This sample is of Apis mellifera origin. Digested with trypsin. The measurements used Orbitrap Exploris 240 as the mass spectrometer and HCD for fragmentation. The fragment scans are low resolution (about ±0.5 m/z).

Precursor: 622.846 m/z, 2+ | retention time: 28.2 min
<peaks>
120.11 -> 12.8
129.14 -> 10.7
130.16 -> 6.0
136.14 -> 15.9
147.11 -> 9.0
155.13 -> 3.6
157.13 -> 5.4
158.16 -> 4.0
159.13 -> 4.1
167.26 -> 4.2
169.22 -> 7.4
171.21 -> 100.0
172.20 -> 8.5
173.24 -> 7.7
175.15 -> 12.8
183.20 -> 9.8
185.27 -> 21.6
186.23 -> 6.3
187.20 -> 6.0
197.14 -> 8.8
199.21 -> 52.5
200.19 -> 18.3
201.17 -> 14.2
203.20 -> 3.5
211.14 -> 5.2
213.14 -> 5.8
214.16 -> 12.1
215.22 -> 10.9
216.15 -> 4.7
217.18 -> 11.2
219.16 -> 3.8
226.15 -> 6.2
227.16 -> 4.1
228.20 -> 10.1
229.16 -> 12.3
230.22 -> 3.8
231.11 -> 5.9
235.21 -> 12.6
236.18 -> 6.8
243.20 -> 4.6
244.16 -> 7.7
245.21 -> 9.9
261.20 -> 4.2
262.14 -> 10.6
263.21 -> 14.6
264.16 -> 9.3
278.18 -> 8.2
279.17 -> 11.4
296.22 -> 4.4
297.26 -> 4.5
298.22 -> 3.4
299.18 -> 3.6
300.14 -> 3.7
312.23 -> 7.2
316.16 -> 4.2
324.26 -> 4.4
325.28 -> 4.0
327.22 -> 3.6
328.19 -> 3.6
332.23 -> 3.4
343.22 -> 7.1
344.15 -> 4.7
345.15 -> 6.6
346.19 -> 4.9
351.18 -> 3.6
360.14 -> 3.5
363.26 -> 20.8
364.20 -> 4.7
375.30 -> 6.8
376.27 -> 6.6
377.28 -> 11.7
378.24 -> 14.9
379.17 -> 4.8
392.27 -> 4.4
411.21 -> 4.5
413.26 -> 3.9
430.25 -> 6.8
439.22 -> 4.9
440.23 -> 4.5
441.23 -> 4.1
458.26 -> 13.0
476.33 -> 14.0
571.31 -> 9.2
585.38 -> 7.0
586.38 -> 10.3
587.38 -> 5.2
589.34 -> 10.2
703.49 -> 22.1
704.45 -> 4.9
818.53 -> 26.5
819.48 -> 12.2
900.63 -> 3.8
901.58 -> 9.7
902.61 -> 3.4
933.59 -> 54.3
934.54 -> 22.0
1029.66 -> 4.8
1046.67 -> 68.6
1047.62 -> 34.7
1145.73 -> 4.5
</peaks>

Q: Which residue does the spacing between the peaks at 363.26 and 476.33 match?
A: The two peaks differ by 113.07; this matches leucine or isoleucine (L/I), residue mass 113.08.

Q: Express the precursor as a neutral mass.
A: M = (m/z − 1.00728) × 2 = 1243.677 Da.

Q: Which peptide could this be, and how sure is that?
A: VVIDDNLITSR - high

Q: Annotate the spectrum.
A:
- y(1)-H2O+, 157.13
- a(2)+, 171.21
- y(1)+, 175.15
- b(2)+, 199.21
- y(2)-H2O+, 244.16
- y(2)-NH3+, 245.21
- y(2)+, 262.14
- b(3)+, 312.23
- y(3)+, 363.26
- y(3)+ isotope, 364.20
- y(4)-H2O+ or y(8)-H2O++, 458.26
- y(4)+, 476.33
- y(5)+, 589.34
- y(6)+, 703.49
- y(6)+ isotope, 704.45
- y(7)+, 818.53
- y(7)+ isotope, 819.48
- y(8)+, 933.59
- y(8)+ isotope, 934.54
- y(9)-NH3+, 1029.66
- y(9)+, 1046.67
- y(9)+ isotope, 1047.62
- y(10)+, 1145.73